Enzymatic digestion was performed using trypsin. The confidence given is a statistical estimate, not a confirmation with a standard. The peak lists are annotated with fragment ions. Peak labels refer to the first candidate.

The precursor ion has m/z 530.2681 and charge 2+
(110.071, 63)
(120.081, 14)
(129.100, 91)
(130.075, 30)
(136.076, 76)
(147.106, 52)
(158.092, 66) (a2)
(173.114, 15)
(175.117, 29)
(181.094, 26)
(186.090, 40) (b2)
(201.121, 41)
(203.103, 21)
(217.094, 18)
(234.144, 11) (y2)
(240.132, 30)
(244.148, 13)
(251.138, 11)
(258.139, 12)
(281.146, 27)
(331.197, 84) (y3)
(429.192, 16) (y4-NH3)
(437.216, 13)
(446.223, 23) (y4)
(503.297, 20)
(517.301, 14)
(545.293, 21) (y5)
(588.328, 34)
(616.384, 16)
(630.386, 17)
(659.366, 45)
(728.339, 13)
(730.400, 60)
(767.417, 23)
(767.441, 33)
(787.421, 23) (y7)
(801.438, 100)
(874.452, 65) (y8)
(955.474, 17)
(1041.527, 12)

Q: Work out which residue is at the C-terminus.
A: Residue: lysine (K).

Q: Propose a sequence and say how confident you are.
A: NASELVDPSK
Match confidence: near certain
Apparently also in the isolation window: GSIAAAHYIR, charge 2, m/z 529.79; its peaks: 588.328 (y4), 659.366 (y5), 730.400 (y6), 801.438 (y7)